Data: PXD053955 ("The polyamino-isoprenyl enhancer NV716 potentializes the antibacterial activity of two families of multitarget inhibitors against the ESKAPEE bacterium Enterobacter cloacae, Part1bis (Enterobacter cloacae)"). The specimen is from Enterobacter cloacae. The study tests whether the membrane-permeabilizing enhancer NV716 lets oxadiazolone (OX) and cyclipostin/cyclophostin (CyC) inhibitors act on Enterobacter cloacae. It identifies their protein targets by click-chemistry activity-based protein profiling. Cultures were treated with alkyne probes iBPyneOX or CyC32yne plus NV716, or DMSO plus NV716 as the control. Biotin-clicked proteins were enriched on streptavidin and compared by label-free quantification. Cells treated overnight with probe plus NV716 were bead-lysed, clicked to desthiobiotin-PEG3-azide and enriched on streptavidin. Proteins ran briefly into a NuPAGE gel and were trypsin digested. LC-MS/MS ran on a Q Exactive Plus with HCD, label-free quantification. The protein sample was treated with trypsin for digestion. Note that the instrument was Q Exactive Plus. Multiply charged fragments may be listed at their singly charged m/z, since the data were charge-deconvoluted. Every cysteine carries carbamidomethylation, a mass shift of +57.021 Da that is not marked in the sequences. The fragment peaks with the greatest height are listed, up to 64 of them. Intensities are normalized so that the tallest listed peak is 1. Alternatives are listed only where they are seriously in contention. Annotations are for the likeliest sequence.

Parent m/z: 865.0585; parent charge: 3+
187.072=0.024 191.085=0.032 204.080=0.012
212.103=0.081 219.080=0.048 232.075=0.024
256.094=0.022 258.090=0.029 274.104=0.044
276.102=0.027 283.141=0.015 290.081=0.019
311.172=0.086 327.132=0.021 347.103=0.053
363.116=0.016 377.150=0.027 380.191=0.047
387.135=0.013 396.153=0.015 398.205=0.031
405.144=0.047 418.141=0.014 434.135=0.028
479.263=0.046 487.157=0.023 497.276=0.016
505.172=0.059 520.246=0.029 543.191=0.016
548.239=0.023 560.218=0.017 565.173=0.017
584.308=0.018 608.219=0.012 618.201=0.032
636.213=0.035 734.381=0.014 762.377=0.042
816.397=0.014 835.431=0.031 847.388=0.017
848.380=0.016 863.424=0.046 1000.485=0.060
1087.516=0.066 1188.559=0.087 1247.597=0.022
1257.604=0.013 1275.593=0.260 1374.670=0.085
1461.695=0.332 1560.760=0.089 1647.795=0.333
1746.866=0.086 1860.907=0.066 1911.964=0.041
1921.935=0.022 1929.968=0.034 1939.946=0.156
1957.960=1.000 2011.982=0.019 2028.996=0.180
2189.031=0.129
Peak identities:
- 520.246: y6
- 762.377: y8
- 863.424: y9
- 1000.485: y10
- 1087.516: y11
- 1188.559: y12
- 1275.593: y13
- 1374.670: y14
- 1461.695: y15
- 1560.760: y16
- 1647.795: y17
- 1746.866: y18
- 1860.907: y19
- 1957.960: y20
- 2028.996: y21
- 2189.031: y22
- 219.080: b2
- 276.102: b3
- 405.144: b4
- 565.173: b5
- 636.213: b6
- 1939.946: y20-18
- 2011.982: y21-17
- 258.090: b3-18
- 387.135: b4-18
- 618.201: b6-18
- 191.085: a2
- 377.150: a4
- 608.219: a6
- 187.072: GE internal
- 204.080: CA-28 internal
- 212.103: PN internal
- 232.075: CA internal
- 256.094: SGE-18 internal
- 274.104: SGE internal
- 283.141: APN internal
- 290.081: EC internal
- 311.172: PNV internal
- 347.103: GEC internal
- 398.205: PNVS internal
- 418.141: GECA internal
- 434.135: SGEC internal
- 497.276: PNVSV internal
- 584.308: PNVSVS internal
First choice: MSGECAPNVSVSVSTSHTT(+27.99)ISGGGSR, doubtful, 30% or MSGECAPNVSVSVSTSHTTISGGGS(+27.99)R, doubtful, 20% or MSGECAPNVSVSVSTSHTTIS(+27.99)GGGSR, doubtful, 20% or MSGECAPNVSVSVSTSHT(+27.99)TISGGGSR, doubtful, 20%
These differ only in where the modification sits.
Protein: Keratin, type II cytoskeletal 1 (KRT1, P04264)